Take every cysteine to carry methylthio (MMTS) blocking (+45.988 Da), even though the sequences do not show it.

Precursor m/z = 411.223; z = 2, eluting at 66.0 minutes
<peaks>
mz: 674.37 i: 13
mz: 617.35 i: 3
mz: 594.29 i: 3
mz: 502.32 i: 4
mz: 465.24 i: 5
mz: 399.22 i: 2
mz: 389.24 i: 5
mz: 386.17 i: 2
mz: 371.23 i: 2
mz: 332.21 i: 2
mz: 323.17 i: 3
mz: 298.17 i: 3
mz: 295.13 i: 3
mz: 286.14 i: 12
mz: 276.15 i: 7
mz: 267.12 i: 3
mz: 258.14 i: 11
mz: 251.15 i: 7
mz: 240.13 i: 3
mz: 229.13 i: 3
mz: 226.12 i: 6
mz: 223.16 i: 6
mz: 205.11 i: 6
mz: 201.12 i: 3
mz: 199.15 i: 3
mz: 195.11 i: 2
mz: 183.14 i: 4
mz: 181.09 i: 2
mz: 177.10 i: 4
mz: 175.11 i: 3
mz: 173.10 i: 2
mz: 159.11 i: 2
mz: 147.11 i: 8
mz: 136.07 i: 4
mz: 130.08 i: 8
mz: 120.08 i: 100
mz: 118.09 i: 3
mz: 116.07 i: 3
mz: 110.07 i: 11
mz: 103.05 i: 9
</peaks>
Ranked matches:
#1 FGDLLEK [secure]
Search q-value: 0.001 | Organism: Campylobacter jejuni | Order taken from the database: none
Marked peaks:
- imm(F), 120.08
- y1, 147.11
- a2, 177.10
- y2-H2O, 258.14
- y2, 276.15
- GDL internal, 286.14
- y3-H2O, 371.23
- y3, 389.24
- GDLL internal, 399.22
- y4, 502.32
- y5, 617.35
- y6, 674.37

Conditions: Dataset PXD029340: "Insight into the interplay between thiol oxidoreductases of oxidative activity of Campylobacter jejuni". Source species: Campylobacter jejuni subsp. jejuni 81116. Recorded for this sample: strain: 81116; genome: CP000814; material: cells; extract: periplasmic proteins (osmotic shock, TCA precipitation); medium: BHI with 5% fetal bovine serum; time: 16-18 h; setting: microaerobic, 37 °C. The enzyme used for digestion was trypsin. Acquisition was done on Q Exactive.